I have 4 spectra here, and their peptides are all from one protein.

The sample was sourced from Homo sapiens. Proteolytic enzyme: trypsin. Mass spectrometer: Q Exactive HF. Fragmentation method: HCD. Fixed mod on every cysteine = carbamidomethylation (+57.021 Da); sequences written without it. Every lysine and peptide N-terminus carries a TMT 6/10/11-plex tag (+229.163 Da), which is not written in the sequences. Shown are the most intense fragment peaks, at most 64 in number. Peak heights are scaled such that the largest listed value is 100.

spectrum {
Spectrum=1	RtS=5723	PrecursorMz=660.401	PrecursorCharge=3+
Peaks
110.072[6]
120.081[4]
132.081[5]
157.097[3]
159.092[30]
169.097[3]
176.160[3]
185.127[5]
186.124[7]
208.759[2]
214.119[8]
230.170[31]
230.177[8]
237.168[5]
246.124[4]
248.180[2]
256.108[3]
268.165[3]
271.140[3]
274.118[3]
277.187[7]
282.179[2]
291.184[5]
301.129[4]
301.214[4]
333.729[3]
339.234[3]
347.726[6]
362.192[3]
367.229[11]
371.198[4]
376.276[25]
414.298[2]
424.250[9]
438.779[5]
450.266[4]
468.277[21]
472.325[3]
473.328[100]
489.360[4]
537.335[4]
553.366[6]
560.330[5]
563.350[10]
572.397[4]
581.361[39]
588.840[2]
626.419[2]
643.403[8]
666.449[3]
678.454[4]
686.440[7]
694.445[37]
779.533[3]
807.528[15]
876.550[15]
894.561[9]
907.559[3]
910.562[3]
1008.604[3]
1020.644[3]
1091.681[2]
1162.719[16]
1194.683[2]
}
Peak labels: 376.276 -> y1 +K, 473.328 -> y2 +P, 237.168 -> y2^2, 572.397 -> y3 +V, 686.440 -> y4 +N, 367.229 -> b1 +H, 468.277 -> b2 +T, 581.361 -> b3 +I, 291.184 -> b3^2, 694.445 -> b4 +I, 347.726 -> b4^2, 807.528 -> b5 +I, 894.561 -> b6 +S, 1194.683 -> b9 +WGG, 450.266 -> b2-H2O, 563.350 -> b3-H2O, 282.179 -> b3-H2O^2, 876.550 -> b6-H2O, 438.779 -> b6-H2O^2, 560.330 -> b8-H2O^2, 588.840 -> b9-H2O^2, 339.234 -> a1, 553.366 -> a3, 666.449 -> a4, 779.533 -> a5, 157.097 -> internal-GV, 186.124 -> internal-VN-CO, 214.119 -> internal-VN, 246.124 -> internal-SW-CO, 256.108 -> internal-SW-H2O, 271.140 -> internal-GVN, 274.118 -> internal-SW, 301.129 -> internal-WGG, 110.072 -> Imm-H, 159.092 -> Imm-W, 230.170 -> intact tag
Candidate: HTIIISWGGVNVPK
Confidence in the match: 0.99

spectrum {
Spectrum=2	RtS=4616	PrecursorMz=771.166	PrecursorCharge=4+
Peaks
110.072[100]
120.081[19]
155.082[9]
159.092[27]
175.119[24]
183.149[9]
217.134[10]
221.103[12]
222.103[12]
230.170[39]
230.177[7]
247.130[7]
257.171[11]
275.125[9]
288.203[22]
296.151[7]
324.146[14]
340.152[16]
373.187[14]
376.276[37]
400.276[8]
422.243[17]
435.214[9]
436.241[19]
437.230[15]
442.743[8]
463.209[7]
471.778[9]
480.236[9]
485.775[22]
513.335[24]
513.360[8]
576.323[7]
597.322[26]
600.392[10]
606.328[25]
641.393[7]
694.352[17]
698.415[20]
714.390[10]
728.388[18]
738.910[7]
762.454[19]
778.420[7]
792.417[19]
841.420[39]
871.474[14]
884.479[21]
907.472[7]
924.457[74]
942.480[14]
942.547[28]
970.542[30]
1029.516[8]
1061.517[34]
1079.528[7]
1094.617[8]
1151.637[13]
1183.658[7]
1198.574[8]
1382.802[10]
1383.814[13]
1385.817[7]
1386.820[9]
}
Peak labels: 376.276 -> y1 +K, 513.335 -> y2 +H, 257.171 -> y2^2, 641.393 -> y4 +GA, 698.415 -> y5 +G, 884.479 -> y7 +GE, 442.743 -> y7^2, 1094.617 -> y9 +PL, 1151.637 -> y10 +G, 576.323 -> y10^2, 871.474 -> b5, 436.241 -> b5^2, 970.542 -> b6 +V, 485.775 -> b6^2, 606.328 -> b9^2 +PGS, 728.388 -> b11^2 +PF, 792.417 -> b12^2 +Q, 597.322 -> b9-H2O^2, 907.472 -> b14-H2O^2, 942.547 -> a6, 155.082 -> internal-PG, 373.187 -> internal-PFQ, 110.072 -> Imm-H, 120.081 -> Imm-F, 230.170 -> intact tag
Candidate: YRGQHVPGSPFQFTVGPLGEGGAHK
Confidence in the match: 0.99

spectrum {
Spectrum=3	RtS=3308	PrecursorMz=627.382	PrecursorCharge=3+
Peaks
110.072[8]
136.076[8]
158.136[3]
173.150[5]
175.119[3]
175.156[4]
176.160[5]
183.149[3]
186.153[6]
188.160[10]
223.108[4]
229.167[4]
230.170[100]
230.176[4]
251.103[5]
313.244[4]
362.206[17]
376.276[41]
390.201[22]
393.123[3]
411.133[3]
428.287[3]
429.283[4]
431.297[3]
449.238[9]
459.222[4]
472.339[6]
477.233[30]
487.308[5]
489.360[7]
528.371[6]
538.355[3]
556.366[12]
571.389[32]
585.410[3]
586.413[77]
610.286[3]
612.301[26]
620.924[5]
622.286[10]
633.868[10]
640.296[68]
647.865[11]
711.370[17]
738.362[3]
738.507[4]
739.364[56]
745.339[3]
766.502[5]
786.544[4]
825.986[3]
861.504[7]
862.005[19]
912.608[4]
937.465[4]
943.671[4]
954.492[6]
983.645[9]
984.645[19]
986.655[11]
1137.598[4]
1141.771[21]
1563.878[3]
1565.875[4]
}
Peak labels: 376.276 -> y1 +K, 489.360 -> y2 +I, 586.413 -> y3 +P, 943.671 -> y4 +K, 472.339 -> y4^2, 1141.771 -> y6 +PT, 571.389 -> y6^2, 620.924 -> y7^2 +V, 390.201 -> b1 +C, 477.233 -> b2 +S, 640.296 -> b3 +Y, 739.364 -> b4 +V, 937.465 -> b6 +PT, 647.865 -> b7^2 +K, 459.222 -> b2-H2O, 622.286 -> b3-H2O, 362.206 -> a1, 449.238 -> a2, 612.301 -> a3, 711.370 -> a4, 223.108 -> internal-SY-CO, 251.103 -> internal-SY, 538.355 -> internal-PTK-H2O, 556.366 -> internal-PTK, 766.502 -> internal-PTKPI, 136.076 -> Imm-Y, 230.170 -> intact tag
Candidate: CSYVPTKPIK
Confidence in the match: 0.99

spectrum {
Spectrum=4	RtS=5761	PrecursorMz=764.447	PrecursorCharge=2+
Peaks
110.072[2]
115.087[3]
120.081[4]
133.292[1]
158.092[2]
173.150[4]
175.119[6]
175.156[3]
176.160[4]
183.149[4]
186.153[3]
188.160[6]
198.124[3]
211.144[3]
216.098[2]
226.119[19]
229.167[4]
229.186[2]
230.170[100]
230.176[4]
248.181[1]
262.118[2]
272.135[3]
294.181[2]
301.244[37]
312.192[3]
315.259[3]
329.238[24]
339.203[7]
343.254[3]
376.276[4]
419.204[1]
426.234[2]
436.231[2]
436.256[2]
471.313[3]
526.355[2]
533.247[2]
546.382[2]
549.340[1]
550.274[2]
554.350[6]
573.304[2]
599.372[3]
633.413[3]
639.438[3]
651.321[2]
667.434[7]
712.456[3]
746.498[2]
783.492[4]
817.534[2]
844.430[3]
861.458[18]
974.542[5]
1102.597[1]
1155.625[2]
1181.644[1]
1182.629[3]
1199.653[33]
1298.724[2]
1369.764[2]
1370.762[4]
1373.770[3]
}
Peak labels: 175.119 -> y1 +R, 436.231 -> y3 +FN, 550.274 -> y4 +N, 651.321 -> y5 +T, 861.458 -> y7 +PI, 974.542 -> y8 +L, 1102.597 -> y9 +Q, 1199.653 -> y10 +P, 329.238 -> b1 +V, 554.350 -> b3 +PQ, 667.434 -> b4 +L, 158.092 -> y1-NH3, 272.135 -> y2-NH3, 419.204 -> y3-NH3, 533.247 -> y4-NH3, 844.430 -> y7-NH3, 1181.644 -> y10-H2O, 1182.629 -> y10-NH3, 301.244 -> a1, 526.355 -> a3, 639.438 -> a4, 183.149 -> internal-LP-CO, 198.124 -> internal-PQ-CO, 211.144 -> internal-LP, 216.098 -> internal-TN, 226.119 -> internal-PQ, 262.118 -> internal-NF, 294.181 -> internal-PIT-H2O, 312.192 -> internal-PIT, 339.203 -> internal-PQL, 426.234 -> internal-PITN, 436.256 -> internal-PQLP, 549.340 -> internal-PQLPI, 573.304 -> internal-PITNF, 120.081 -> Imm-F, 230.170 -> intact tag
Candidate: VPQLPITNFNR
Confidence in the match: 0.99

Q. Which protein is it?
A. Filamin-C (FLNC, Q14315).